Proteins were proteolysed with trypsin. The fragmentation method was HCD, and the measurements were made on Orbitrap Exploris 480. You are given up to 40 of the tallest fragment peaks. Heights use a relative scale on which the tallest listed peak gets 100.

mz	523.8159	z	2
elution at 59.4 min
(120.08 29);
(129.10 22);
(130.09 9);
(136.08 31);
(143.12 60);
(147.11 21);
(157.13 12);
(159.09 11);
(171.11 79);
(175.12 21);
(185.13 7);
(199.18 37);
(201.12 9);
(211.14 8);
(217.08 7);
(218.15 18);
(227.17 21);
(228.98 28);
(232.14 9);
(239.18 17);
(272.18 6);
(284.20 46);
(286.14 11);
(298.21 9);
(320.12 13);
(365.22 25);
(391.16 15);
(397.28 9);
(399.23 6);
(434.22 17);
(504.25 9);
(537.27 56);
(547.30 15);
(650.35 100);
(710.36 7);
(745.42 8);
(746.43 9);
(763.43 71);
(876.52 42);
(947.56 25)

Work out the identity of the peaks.
120.08 → Imm-F
129.10 → y1-H2O
130.09 → y1-NH3
143.12 → a2
147.11 → y1
157.13 → internal AL-CO
171.11 → b2
185.13 → internal AL
199.18 → internal LL-CO
201.12 → y2-NH3
218.15 → y2
227.17 → internal LL
284.20 → b3
286.14 → internal IGD
298.21 → internal ALL
320.12 → internal GDF
365.22 → y3
391.16 → internal GDFA
397.28 → b4
399.23 → internal LIGD
537.27 → y5
650.35 → y6
745.42 → y7-H2O
763.43 → y7
876.52 → y8
947.56 → y9

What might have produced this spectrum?
VALLIGDFAK
Assignment confidence: very high, 99%

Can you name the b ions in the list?
b2, b3 and b4.

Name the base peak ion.
m/z 650.35 is assigned as y6, that is, the last 6 residues (IGDFAK), charge 1+.

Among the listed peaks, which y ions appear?
y1, y2, y3, y5, y6, y7, y8 and y9.